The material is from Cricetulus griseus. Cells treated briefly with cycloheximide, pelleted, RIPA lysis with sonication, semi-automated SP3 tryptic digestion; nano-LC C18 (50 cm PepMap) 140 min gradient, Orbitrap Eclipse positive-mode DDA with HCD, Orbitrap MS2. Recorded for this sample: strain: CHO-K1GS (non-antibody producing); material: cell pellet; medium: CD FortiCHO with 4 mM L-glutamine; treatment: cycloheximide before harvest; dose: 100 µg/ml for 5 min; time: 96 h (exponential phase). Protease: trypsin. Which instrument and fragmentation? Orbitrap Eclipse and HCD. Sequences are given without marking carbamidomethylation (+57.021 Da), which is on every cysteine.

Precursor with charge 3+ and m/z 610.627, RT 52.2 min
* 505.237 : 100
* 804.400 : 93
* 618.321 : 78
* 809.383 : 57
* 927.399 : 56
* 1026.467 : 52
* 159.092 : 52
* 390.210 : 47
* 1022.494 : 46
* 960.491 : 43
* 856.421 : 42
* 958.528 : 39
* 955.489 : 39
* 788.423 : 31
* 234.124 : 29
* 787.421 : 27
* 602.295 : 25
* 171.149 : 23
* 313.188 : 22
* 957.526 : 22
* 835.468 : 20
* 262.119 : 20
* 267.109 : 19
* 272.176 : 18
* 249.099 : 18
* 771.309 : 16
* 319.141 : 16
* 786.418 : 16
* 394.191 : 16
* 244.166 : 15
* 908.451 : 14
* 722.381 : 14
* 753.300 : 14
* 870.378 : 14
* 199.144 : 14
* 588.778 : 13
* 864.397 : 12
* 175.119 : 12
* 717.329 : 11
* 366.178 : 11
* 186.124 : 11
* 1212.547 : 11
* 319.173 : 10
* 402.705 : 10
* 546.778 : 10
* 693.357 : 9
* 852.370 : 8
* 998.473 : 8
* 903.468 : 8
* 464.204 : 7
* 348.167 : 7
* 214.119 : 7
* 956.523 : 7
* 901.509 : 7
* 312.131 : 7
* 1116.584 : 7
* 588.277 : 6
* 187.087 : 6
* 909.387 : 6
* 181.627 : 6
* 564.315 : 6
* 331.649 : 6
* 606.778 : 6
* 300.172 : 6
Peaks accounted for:
y1 +R: 175.119
y3 +GS: 319.173
y4 +A: 390.210
y5 +D: 505.237
y6 +I: 618.321
y7 +W: 804.400
y7²⁺: 402.705
y8 +V: 903.468
y9 +G: 960.491
b3 +SSH: 312.131
b7: 771.309
b8 +V: 870.378
b9 +G: 927.399
b9²⁺: 464.204
b10 +V: 1026.467
b11 +W: 1212.547
b11²⁺: 606.778
y7-NH3²⁺: 394.191
b7-H2O: 753.300
b8-H2O: 852.370
b9-H2O: 909.387
a10: 998.473
WI-CO internal: 272.176
WI internal: 300.172
immonium W: 159.092
Peptide: SSHPTCTVGVWIDAGSR
Confidence: confident
Could also be: nothing close
Mods: only the fixed ones
Intensity explained: 50%
Taxon: Cricetulus griseus
Precursor neutral mass: 1828.859 Da